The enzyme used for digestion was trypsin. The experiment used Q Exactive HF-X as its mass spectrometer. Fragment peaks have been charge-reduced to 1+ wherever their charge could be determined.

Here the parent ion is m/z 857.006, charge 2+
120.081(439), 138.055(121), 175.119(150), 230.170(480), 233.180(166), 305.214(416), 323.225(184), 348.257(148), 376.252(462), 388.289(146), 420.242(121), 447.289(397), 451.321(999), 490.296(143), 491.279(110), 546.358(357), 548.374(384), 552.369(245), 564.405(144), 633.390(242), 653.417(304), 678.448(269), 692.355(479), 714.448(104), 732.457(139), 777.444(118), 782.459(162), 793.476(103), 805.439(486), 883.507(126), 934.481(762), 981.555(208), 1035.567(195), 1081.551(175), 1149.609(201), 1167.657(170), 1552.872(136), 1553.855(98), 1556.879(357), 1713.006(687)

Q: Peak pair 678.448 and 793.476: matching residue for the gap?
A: The spacing comes out at 115.028. That corresponds to aspartate (D), residue mass 115.027.

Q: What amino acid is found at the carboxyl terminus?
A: It is lysine (K).

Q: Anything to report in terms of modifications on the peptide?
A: Yes; a TMTpro tag on the N-terminus and a TMTpro tag on K11.

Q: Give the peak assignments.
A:
451.321  y1
1713.006  parent
376.252  b1
305.214  whole tag
447.289  b2
546.358  b3
678.448  y3
633.390  b4
981.555  y6
1149.609  b9
1035.567  b8
1167.657  y8
348.257  a1
564.405  y2
732.457  b5
491.279  y6²⁺
714.448  b5-H2O
793.476  y4

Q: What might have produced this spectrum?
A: (+304.21)-AAVSVSTDNIK(+304.21)
Conf.: firm
Next best: none close

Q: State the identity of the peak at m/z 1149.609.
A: At m/z 1149.609 the ion is b9, which denotes the first 9 residues (AAVSVSTDN), charge 1+.

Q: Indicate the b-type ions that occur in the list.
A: b1, b2, b3, b4, b5, b8 and b9.